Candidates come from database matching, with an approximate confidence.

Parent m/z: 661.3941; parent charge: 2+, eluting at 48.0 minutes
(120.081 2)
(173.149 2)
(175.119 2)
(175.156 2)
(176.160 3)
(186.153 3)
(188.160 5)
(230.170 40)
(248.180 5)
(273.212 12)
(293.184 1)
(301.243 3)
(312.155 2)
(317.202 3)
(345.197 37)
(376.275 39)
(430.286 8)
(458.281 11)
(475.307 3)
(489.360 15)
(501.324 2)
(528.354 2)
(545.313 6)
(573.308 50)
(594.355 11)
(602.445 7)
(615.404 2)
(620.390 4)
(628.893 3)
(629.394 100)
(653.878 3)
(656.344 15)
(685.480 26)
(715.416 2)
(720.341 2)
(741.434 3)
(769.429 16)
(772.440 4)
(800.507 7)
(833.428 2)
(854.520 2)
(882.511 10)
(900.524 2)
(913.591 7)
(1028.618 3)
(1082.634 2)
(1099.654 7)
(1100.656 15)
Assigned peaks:
ion	m/z
y1 +K(tmt)	376.275
y2 +I	489.360
y3 +L	602.445
b1 +(tmt)-D	345.197
b2 +L	458.281
b3 +D	573.308
b4 +M(ox)	720.341
b5 +L	833.428
y4-CH4SO	685.480
y5-CH4SO	800.507
y6-CH4SO	913.591
b4-CH4SO	656.344
b5-CH4SO	769.429
b6-CH4SO	882.511
a1	317.202
a2	430.286
a3	545.313
p-CH4SO++	629.394
tag ion	230.170
Rank 1: (tmt)-DLDM(ox)LIK(tmt) [very high, 99%]
Mods: a TMT 6/10/11-plex tag on the N-terminus, oxidation on M4 and a TMT 6/10/11-plex tag on K7
Elemental formula: C53[13C]8H106N10[15N]2O17S
Monoisotopic mass: 1320.7729 Da
Matched intensity: 78%
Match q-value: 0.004
Taxon: Mus musculus

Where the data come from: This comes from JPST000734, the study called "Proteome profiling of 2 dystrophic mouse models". The material is from Mus musculus. Conditions of this sample: strain: C57BL/6 background; material: tibialis anterior muscle; health: mixed: healthy and Duchenne muscular dystrophy models; time: 80 weeks of age; multiplexed genotypes: wild type, mdx, mdx52 (3 mice each); fraction: IEF fraction 26. Protease used: trypsin. Acquisition details: instrument Q Exactive, fragmentation HCD.